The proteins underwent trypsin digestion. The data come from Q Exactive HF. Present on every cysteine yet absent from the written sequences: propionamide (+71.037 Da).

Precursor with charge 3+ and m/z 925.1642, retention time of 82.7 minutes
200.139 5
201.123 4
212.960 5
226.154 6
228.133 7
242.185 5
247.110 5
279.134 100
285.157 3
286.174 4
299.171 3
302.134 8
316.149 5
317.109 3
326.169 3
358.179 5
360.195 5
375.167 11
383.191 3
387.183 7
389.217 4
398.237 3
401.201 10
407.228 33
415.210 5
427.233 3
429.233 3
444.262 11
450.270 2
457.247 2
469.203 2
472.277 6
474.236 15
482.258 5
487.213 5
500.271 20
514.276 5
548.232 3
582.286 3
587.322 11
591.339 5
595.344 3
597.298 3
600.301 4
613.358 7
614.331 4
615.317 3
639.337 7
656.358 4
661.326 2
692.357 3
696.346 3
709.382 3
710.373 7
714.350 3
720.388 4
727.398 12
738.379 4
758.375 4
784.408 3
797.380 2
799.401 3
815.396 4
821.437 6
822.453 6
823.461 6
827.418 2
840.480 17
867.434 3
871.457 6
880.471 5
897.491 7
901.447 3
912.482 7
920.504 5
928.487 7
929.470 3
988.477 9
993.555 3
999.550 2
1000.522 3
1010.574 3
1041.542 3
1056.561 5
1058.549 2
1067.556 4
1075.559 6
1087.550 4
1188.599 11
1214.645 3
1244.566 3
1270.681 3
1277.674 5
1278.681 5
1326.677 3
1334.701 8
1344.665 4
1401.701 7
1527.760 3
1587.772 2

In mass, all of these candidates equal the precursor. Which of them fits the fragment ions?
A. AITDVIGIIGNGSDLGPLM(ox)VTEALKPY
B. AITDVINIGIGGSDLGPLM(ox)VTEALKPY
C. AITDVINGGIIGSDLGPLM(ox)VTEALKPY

It's B: AITDVINIGIGGSDLGPLM(ox)VTEALKPY. Looking at matched b and y ions, we get 15 for A, 19 for B and 17 for C.

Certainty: 0.99
Interpreted peaks:
int IN-CO 200.139
int VT 201.123
int KP 226.154
int IN 228.133
int LK 242.185
int M(ox)V 247.110
y2 279.134
int NIG 285.157
b3 286.174
int TEA 302.134
int TDV 316.149
int GGSD 317.109
int PLM(ox) 358.179
int LM(ox)V 360.195
b4-H2O 383.191
y3-H2O 389.217
int INIG 398.237
b4 401.201
y3 407.228
int ITDV 429.233
int PLM(ox)V 457.247
a5 472.277
b5-H2O 482.258
b5 500.271
y5 591.339
b6-H2O 595.344
b6 613.358
y11^2 639.337
b7-H2O 709.382
b7-NH3 710.373
y6 720.388
b7 727.398
y7 821.437
b8-NH3 823.461
b8 840.480
b9-NH3 880.471
b9 897.491
y8 920.504
b10-NH3 993.555
b10 1010.574
y9 1067.556
y11 1277.674
y11+i 1278.681
b14 1326.677
y12 1334.701